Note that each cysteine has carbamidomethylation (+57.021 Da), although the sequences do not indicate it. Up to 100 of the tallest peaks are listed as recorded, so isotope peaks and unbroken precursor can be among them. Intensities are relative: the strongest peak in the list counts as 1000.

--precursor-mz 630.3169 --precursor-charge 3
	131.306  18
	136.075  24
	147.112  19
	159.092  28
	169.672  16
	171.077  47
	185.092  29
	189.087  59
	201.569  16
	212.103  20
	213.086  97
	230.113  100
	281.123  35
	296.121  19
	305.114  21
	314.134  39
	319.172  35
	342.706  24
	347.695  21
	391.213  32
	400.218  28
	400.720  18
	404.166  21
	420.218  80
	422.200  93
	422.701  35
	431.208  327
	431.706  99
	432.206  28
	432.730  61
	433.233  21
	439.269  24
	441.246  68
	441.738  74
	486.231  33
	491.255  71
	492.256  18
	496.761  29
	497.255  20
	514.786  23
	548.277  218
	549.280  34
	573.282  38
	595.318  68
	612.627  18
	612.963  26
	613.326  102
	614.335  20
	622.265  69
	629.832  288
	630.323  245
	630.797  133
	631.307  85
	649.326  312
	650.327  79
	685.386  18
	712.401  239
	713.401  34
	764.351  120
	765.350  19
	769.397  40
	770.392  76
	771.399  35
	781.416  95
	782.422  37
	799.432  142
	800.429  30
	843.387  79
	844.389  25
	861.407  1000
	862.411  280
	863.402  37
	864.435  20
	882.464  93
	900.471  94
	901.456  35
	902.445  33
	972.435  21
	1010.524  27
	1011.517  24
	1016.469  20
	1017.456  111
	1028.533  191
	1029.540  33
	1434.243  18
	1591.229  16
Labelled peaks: internal ST-H2O = 171.077; internal PD-CO = 185.092; internal ST = 189.087; internal PN = 212.103; internal PD = 213.086; internal TQ = 230.113; internal PDT-H2O = 296.121; internal PDT = 314.134; y3 = 319.172; b7-H2O²⁺ = 347.695; b8-H2O²⁺ = 391.213; b8²⁺ = 400.218; b8²⁺ M+1 = 400.720; y4 = 420.218; y9-H2O²⁺ = 422.200; y9-H2O²⁺ M+1 = 422.701; y9²⁺ = 431.208; y9²⁺ M+1 = 431.706; y9²⁺ M+2 = 432.206; b4 = 439.269; b9-H2O²⁺ = 441.738; y10-H2O²⁺ = 486.231; y5 = 491.255; y5 M+1 = 492.256; y6 = 548.277; y6 M+1 = 549.280; b6-H2O = 595.318; b6 = 613.326; b6 M+1 = 614.335; y7 = 649.326; y7 M+1 = 650.327; b7 = 712.401; b7 M+1 = 713.401; y8 = 764.351; y8 M+1 = 765.350; b8-H2O = 781.416; b8-H2O M+1 = 782.422; b8 = 799.432; b8 M+1 = 800.429; y9-H2O = 843.387; y9-H2O M+1 = 844.389; y9 = 861.407; y9 M+1 = 862.411; b9-H2O = 882.464; b9 = 900.471; y10-NH3 = 972.435; b10-H2O = 1010.524; b10 = 1028.533; b10 M+1 = 1029.540
Matches:
#1 KPNVSSVSTQPDTGATSGR (prob. 0.99)
Molecular formula: C76H129N25O31 | Matched intensity: 72% | Backbone bonds with an ion: 12 of 18 | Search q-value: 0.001 | Protein match: PDZ and LIM domain protein Zasp (PSYICH_LOCUS8488, A0A9P0CZ39) | Neutral mass: 1887.929 Da

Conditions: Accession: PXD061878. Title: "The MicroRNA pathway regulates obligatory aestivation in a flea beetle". Biological source: Psylliodes chrysocephalus. Conditions of this sample: material: whole body, adult females (pool of 4). Protease: trypsin. Spectra from Q Exactive, fragmentation method HCD.